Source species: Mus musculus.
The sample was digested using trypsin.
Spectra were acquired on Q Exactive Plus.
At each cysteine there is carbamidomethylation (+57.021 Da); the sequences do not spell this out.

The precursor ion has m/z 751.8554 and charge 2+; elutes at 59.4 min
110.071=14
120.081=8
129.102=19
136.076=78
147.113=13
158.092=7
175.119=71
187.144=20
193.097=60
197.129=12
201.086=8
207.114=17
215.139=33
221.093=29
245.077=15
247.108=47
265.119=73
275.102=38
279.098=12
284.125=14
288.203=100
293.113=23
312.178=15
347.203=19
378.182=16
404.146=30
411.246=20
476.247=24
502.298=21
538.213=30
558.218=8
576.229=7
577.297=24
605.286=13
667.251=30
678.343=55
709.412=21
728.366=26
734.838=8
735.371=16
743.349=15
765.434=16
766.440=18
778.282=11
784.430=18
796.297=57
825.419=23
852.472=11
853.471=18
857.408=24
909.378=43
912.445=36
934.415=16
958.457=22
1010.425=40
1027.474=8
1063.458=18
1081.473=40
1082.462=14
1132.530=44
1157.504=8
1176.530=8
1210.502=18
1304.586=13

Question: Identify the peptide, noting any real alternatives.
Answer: [Acetyl]-RQLEEAEEEATR
ID confidence: 85%
Not ruled out: other [15%]

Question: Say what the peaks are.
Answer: 158.092 = y1-NH3, 175.119 = y1, 347.203 = y3, 476.247 = y4, 605.286 = y5, 743.349 = prec-NH3²⁺, 934.415 = y8, 1010.425 = b8-NH3, 1027.474 = b8, 1063.458 = y9, 1176.530 = y10, 1210.502 = b10-NH3, 1304.586 = y11

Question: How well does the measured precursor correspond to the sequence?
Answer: Theoretical m/z = 751.8577, thus error = -3.1 ppm.

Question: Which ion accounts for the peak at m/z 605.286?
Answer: The peak at m/z 605.286 is the ion y5, which here means the last 5 residues (EEATR), charge 1+.

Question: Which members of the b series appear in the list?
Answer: b8.

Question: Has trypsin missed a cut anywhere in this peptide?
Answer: The number of missed sites is 1: after R1.